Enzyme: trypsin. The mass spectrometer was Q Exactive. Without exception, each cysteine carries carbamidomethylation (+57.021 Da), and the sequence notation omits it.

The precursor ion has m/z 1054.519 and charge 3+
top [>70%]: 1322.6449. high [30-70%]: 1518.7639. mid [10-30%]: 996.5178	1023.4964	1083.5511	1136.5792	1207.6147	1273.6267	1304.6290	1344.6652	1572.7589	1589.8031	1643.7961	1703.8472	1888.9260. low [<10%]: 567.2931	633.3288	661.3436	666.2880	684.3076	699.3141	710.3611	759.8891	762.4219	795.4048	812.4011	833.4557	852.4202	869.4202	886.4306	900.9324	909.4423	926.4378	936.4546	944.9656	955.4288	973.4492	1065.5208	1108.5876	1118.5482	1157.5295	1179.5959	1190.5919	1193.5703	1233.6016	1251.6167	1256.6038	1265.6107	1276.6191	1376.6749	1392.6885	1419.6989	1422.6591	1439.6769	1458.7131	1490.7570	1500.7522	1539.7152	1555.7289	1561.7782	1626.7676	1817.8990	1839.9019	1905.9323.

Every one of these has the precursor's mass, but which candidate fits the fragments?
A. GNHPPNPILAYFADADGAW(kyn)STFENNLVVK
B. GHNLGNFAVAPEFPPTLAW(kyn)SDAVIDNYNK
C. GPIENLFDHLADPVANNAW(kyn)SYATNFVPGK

C, GPIENLFDHLADPVANNAW(kyn)SYATNFVPGK. Totals of matched b and y ions: 2 for A, 0 for B and 27 for C.

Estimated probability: 90%
Matched peaks:
* 567.2931 = internal PVANNA
* 710.3611 = b13++
* 759.8891 = b14++
* 762.4219 = y7
* 795.4048 = b15++
* 833.4557 = y8
* 852.4202 = b16++
* 886.4306 = b8
* 900.9324 = b17-NH3++
* 909.4423 = b17++
* 936.4546 = b18-NH3++
* 944.9656 = b18++
* 996.5178 = y9
* 1023.4964 = b9
* 1083.5511 = y10
* 1108.5876 = a10
* 1136.5792 = b10
* 1190.5919 = b11-NH3
* 1207.6147 = b11
* 1256.6038 = y11-NH3
* 1273.6267 = y11
* 1304.6290 = b12-H2O
* 1322.6449 = b12
* 1344.6652 = y12
* 1419.6989 = b13
* 1422.6591 = b26-NH3++
* 1458.7131 = y13
* 1500.7522 = b14-H2O
* 1518.7639 = b14
* 1555.7289 = y14-NH3
* 1572.7589 = y14
* 1589.8031 = b15
* 1626.7676 = y15-NH3
* 1643.7961 = y15
* 1703.8472 = b16
* 1817.8990 = b17
* 1839.9019 = y17
* 1888.9260 = b18